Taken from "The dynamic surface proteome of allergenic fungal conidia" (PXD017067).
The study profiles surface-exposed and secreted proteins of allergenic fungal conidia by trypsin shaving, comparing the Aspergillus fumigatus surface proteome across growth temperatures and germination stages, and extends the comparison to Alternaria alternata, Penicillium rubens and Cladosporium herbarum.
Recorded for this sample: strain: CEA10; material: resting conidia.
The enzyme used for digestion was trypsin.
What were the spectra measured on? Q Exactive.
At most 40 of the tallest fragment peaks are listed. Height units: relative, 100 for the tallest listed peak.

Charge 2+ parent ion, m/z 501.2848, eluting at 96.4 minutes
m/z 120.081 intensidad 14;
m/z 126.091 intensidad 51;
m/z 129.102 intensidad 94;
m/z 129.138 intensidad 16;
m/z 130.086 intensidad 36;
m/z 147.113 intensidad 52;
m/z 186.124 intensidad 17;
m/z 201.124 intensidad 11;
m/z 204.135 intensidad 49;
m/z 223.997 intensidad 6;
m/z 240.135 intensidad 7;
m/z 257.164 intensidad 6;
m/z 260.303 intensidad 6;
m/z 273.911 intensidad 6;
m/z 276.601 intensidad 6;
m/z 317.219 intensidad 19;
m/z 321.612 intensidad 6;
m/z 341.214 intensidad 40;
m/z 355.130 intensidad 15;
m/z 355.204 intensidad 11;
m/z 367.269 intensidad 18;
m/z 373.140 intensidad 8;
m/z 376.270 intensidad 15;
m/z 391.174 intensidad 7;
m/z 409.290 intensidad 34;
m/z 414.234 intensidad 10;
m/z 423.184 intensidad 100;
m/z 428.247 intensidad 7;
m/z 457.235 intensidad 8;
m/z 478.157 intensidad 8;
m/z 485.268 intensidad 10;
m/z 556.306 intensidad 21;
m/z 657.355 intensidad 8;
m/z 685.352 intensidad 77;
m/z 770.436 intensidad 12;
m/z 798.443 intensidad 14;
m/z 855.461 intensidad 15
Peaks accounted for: 147.113 -> y1+ +K, 204.135 -> y2+ +G, 317.219 -> y3+ +I, 457.235 -> b6+, 556.306 -> b7+ +V, 685.352 -> b8+ +E, 798.443 -> b9+ +I, 855.461 -> b10+ +G, 129.102 -> y1-H2O+, 130.086 -> y1-NH3+, 186.124 -> y2-H2O+, 428.247 -> y4-H2O+, 657.355 -> a8+, 770.436 -> a9+
Ranked matches:
1. LGATGGVEIGK 0.75
2. QKIDEAVAK 0.05